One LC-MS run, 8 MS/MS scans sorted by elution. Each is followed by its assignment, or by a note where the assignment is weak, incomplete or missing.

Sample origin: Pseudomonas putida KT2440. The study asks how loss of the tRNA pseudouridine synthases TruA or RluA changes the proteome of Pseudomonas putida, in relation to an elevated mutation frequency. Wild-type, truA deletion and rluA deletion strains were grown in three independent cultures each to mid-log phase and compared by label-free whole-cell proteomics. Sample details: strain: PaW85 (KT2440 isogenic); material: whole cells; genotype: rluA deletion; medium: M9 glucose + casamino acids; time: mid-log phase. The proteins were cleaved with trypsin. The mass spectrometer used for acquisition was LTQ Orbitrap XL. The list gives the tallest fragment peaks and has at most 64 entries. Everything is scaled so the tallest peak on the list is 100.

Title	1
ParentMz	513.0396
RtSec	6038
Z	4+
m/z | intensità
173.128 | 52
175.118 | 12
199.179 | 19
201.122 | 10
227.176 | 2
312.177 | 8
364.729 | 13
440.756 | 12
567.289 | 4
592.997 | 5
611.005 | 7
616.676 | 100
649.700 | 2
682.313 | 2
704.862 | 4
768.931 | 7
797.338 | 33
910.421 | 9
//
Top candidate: TVALRVPTGSADAVRIEHR isolated at M+1 (0.35); TVALRVPTGSADAVRLEHR isolated at M+1 (0.35); TVAIRVPTGSADAVRIEHR isolated at M+1 (0.15)
These differ only by I and L, which have the same mass.
Annotated peaks (best match):
173.128  a2
175.118  y1
201.122  b2
312.177  y2
440.756  y7++
592.997  y16+++
616.676  y17+++
649.700  y18+++
704.862  y13++

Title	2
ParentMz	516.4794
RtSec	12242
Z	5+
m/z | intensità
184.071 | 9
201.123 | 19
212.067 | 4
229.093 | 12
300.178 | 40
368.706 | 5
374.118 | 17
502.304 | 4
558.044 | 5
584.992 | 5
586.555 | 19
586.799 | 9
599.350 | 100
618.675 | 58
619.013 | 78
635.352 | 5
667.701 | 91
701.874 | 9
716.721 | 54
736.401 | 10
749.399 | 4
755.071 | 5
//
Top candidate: SLNNFFTIRDVLEKYHPEVVR isolated at M+2 (0.85)
Explained intensity: 87% | Protein: Cysteine--tRNA ligase (cysS, Q88IU4) | Species: Pseudomonas putida | Residues whose order the peaks leave open: S1-L2, I8-V11, L12-Y15, E18-R21
Annotated peaks:
201.123  b2
229.093  internal-NN
300.178  y5++
368.706  y6++
502.304  y4
584.992  y14+++
599.350  y5
618.675  y15+++
619.013  y15+++ 13C
635.352  y10++
667.701  y16+++
701.874  b12-H2O++
716.721  y17+++
736.401  y6

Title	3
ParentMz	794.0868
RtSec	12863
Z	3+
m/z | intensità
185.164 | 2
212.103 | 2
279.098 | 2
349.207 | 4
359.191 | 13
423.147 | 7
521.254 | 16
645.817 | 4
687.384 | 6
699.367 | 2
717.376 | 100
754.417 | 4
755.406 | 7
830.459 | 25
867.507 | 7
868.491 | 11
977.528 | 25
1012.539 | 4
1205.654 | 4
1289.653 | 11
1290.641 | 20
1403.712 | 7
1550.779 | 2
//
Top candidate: LRQEN[Deamidated]LLGSYDLFLPVGDTTK (0.60); LRQ[Deamidated]ENLLGSYDLFLPVGDTTK (0.35)
Too few site-determining ions to place the modification firmly.
Protein: Outer membrane protein H1 (oprH, Q88NM2) | Species: Pseudomonas putida
Annotated peaks (best match):
279.098  internal-YD
349.207  y3
359.191  y7++
423.147  internal-GSYD
521.254  y5
645.817  b11++
699.367  y7-H2O
717.376  y7
755.406  b6
830.459  y8
868.491  b7
977.528  y9
1012.539  b9
1403.712  b12
1550.779  b13

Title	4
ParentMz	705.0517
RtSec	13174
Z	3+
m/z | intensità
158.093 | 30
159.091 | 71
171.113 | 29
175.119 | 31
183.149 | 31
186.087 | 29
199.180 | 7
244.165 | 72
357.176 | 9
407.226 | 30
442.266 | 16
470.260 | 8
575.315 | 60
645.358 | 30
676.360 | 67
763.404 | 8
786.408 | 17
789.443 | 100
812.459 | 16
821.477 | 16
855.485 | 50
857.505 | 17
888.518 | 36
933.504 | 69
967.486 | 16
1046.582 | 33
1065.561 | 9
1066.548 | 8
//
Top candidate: LIQQGYTYVLGLQDLYPK isolated at M+1 (0.90)
Explained intensity: 30% | Protein: DUF4276 family protein (PP_0639, Q88Q59) | Species: Pseudomonas putida | Residues whose order the peaks leave open: L1-Y8, G11-L12, Q13-L15, P17-K18
Annotated peaks:
199.180  a2
244.165  y2
357.176  internal-LQD
407.226  y3
470.260  internal-LQDL
763.404  y6
786.408  b7-H2O
933.504  y8
967.486  b8
1046.582  y9
1066.548  b9
Likely co-fragmented peptide: TAEGLPLAGQTWVLTGTLER (3+, m/z 705.05): y1 175.119, y5 575.315, y6 676.360, y7 789.443, y8 888.518

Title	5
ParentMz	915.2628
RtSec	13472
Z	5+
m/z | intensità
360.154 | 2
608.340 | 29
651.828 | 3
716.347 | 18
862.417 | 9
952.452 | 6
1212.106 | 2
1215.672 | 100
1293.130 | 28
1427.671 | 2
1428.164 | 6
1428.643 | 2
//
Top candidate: FADKESHQVFIEPEGLNTHELYPN[Deamidated]GISTSLPFDVQLELVR isolated at M+2 (0.50); FADKESHQVFIEPEGLN[Deamidated]THELYPNGISTSLPFDVQLELVR isolated at M+2 (0.05)
Annotated peaks (best match):
360.154  internal-PFD
608.340  y10++
651.828  b11++
716.347  b12++
862.417  b22+++
1215.672  y10
1293.130  b22++
1427.671  b25++
1428.164  b25++ 13C

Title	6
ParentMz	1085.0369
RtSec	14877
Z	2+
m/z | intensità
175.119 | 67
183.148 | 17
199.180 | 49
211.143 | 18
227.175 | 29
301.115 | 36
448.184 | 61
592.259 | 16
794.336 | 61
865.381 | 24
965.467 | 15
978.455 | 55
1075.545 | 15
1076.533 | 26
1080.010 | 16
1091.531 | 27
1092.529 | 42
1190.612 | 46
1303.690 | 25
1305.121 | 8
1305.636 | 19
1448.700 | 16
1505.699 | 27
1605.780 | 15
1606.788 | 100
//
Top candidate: GDQFISSELVLLAAMDENSK isolated at M+2 (0.99)
Explained intensity: 72% | Protein: Chaperone protein ClpB (clpB, Q88Q71) | Species: Pseudomonas putida | Residues whose order the peaks leave open: G1-Q3, S6-E8, A14-M15, D16-K20
Annotated peaks:
199.180  internal-LL-CO
227.175  internal-LL
301.115  b3
448.184  b4
592.259  y5
794.336  y7
865.381  y8
978.455  y9
1076.533  b10
1091.531  y10
1092.529  y10 13C
1190.612  y11
1303.690  y12
1606.788  y15

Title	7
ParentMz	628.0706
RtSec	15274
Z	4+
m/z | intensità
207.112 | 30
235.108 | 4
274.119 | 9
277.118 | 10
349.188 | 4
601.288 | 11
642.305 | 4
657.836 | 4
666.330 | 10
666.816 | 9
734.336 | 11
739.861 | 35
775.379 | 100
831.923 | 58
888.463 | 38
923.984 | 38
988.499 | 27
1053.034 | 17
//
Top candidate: IGSFEQ[Deamidated]ALIAFFNRDHAELMAK (0.80); IGSFEQALIAFFNRDHAELMAK isolated at M+1 (0.05)
Deamidation and a 13C precursor both add about 1 Da.
Protein: ATP synthase subunit alpha (atpA, Q88BX2) | Species: Pseudomonas putida
Annotated peaks (best match):
207.112  internal-SF-CO
235.108  internal-SF
277.118  internal-FE
349.188  y3
666.330  y11++
734.336  b7
739.861  y12++
775.379  y13++
831.923  y14++
888.463  y15++
923.984  y16++
988.499  y17++
1053.034  y18++

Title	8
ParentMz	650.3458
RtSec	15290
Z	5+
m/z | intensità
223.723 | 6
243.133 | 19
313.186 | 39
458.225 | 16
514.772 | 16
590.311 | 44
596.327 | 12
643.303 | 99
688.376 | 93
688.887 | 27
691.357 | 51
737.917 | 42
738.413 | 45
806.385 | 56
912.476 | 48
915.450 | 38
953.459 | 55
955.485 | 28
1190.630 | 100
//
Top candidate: GDKENVIQAIQAGVSDFVGKPFTNEQLLTK isolated at M+1 (0.60)
Annotated peaks:
313.186  internal-IQA
590.311  b11-NH3++
643.303  b6
688.376  y12++
737.917  y13++
738.413  y13++ 13C
912.476  y16++
955.485  b9
1190.630  y10